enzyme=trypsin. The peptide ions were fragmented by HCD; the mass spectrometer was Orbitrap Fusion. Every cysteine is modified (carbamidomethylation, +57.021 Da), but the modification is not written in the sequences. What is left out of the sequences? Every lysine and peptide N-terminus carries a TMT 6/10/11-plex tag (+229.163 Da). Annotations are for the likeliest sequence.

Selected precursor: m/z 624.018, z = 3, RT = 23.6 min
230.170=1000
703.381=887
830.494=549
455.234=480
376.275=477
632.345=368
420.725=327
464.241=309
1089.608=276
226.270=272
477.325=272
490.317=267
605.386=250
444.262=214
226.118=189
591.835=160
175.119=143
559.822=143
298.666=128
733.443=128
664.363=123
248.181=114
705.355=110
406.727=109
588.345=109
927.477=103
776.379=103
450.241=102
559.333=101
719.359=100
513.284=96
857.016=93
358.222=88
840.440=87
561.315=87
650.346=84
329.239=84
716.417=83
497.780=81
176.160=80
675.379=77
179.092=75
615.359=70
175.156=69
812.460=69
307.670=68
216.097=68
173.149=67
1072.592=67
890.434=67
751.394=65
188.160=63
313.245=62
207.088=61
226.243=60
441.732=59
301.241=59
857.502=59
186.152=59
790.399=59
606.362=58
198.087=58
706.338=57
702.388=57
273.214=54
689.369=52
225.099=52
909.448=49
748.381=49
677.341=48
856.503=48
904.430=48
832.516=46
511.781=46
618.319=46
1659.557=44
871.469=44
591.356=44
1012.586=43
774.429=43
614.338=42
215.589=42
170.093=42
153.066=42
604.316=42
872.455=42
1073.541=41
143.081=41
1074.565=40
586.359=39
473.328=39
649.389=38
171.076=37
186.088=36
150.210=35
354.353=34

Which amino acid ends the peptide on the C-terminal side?
Lysine, i.e. K.

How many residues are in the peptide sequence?
The peptide has 13 residues.

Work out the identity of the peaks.
143.08 int AA
207.09 int HS-18
225.10 int HS
226.12 int PQ
230.17 cleaved tag
358.22 y4-18^2
376.28 y1
420.73 b6^2
455.23 b7-18^2
464.24 b7^2
477.33 y2
511.78 b8-18^2
561.32 b3
605.39 y3
614.34 b4-18
632.35 b4
703.38 b5
716.42 y4-17
733.44 y4
830.49 y5
840.44 b6
927.48 b7
1012.59 y7-18

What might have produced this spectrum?
TETAAHSLPQQTK
Assignment confidence: almost certain, 99%